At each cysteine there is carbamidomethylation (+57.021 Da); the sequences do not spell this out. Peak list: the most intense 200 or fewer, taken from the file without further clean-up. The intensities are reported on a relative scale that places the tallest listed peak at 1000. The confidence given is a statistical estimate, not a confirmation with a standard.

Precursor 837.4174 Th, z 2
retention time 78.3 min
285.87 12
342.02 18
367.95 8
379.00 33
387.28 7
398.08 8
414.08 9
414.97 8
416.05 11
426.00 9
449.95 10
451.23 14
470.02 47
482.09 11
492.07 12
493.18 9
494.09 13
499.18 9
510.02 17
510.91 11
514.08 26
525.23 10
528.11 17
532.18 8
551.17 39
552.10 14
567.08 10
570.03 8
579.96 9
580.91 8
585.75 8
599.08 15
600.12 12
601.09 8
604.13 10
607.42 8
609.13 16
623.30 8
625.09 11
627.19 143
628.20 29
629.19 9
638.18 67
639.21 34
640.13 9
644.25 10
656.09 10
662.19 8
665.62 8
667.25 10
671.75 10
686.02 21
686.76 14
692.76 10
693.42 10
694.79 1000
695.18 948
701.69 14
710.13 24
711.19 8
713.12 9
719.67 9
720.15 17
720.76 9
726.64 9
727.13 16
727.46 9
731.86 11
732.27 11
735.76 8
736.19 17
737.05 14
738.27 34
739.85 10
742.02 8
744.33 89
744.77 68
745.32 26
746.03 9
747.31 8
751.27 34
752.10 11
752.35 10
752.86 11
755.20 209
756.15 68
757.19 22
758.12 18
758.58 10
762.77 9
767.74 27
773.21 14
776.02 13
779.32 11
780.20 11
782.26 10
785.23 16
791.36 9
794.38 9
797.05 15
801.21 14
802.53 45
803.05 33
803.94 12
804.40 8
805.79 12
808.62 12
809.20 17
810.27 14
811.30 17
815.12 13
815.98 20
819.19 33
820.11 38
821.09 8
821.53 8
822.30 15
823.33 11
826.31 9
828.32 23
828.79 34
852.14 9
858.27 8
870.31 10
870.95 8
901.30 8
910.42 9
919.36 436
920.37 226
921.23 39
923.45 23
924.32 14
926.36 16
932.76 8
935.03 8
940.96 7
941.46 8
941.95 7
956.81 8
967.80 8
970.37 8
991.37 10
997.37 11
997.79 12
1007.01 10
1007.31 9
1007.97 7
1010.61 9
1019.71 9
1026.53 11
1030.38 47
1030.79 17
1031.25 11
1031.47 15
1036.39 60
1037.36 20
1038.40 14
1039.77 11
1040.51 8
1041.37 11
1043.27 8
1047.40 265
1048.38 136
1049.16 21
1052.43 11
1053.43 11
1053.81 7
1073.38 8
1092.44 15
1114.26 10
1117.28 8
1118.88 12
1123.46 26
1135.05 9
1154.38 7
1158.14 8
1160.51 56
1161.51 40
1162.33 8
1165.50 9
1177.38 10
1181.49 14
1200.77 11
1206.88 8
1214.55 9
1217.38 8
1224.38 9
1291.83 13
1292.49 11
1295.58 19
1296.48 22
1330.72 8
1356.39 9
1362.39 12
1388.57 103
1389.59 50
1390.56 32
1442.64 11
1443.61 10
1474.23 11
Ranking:
#1 GEVPMIQPALSGDFGR - confident, 99%
Precursor mass error: -2.4 ppm
Cleavages seen: 9 of 15
Observed mass: 1672.820 Da
Order not fixed by the main ion series: G1-E2, P4-M5, P8-A9, G12-D13, F14-R16
Peak annotations: y(13)++ = 694.79, y(9) = 919.36, y(10) = 1047.40, y(9) iso1 = 920.37, b(7) = 755.20, b(6) = 627.19, y(10) iso1 = 1048.38, y(13) = 1388.57, y(14)++ = 744.33, b(7) iso1 = 756.15, y(6) = 638.18, b(10) = 1036.39, y(11) = 1160.51, y(13) iso1 = 1389.59, y(10)-NH3 = 1030.38, y(11) iso1 = 1161.51, y(5) = 551.17, y(6) iso1 = 639.21, b(7)-NH3 = 738.27, y(7) = 751.27, y(3) = 379.00, b(6) iso1 = 628.20, b(11) = 1123.46, b(5) = 514.08, parent-H2O++ = 828.32, b(9) = 923.45, b(10) iso1 = 1037.36, b(9) iso1 = 924.32, y(5) iso1 = 552.10, y(7) iso1 = 752.10

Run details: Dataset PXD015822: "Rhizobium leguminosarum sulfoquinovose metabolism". Taxon: Rhizobium cf. leguminosarum. Experimental condition: material: whole cell lysate; treatment: sulfoquinovose. The protease used was trypsin. The fragmentation method was CID, and the measurements were made on LTQ Orbitrap Elite. Fragment masses are of low resolution, good to about 0.5 m/z.